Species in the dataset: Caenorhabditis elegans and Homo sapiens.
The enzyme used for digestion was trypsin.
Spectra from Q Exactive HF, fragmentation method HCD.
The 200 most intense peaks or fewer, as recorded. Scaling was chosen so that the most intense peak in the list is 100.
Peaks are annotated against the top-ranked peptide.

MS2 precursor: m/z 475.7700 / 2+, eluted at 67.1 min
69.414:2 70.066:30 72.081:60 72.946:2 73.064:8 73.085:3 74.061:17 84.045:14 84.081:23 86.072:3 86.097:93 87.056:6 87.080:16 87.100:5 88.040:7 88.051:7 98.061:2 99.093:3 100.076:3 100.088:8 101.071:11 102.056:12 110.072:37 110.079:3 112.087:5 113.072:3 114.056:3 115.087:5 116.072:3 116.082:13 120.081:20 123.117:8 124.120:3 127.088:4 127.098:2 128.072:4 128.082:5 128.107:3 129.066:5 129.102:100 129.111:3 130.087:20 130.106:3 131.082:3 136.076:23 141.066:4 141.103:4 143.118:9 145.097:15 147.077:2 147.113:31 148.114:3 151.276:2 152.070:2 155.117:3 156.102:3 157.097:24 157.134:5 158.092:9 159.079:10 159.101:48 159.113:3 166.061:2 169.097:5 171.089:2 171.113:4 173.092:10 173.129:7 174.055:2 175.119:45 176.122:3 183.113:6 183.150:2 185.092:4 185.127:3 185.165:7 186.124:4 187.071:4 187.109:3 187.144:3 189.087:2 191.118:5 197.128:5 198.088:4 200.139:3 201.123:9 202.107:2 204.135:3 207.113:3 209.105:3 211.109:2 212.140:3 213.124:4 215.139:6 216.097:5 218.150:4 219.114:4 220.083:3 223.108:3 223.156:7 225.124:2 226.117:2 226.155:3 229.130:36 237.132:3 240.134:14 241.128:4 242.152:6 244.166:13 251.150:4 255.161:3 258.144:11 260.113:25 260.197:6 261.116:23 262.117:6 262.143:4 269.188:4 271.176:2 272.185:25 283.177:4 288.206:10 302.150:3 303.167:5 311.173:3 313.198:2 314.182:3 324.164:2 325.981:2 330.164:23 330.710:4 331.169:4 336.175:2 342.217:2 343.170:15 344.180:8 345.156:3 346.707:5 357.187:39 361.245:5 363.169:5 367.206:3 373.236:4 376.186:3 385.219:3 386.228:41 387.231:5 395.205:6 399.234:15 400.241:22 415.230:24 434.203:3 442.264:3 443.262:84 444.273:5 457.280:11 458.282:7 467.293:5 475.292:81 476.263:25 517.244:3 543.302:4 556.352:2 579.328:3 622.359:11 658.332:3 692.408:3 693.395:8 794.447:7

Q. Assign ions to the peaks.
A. y1 (147.113), y2 (260.197), y3 (361.245), y5 (622.359), y6 (693.395), y7 (794.447), b2 (157.097), b3 (258.144), y1-NH3 (130.087), y4-H2O (457.280), y5-NH3^2 (303.167), b3-H2O (240.134), b4-H2O (311.173), a2 (129.102), int. FNT-H2O (345.156), int. FNT (363.169), int. TAFN (434.203), immonium V (72.081), immonium T (74.061), immonium K-NH3 (84.081), immonium L/I (86.097), immonium N (87.056), immonium F (120.081), immonium V isotope (73.085), immonium L/I isotope (87.100), a2 isotope (130.106), y4-H2O isotope (458.282)

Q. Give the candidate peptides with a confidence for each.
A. GVTAFNTIK, probability 0.98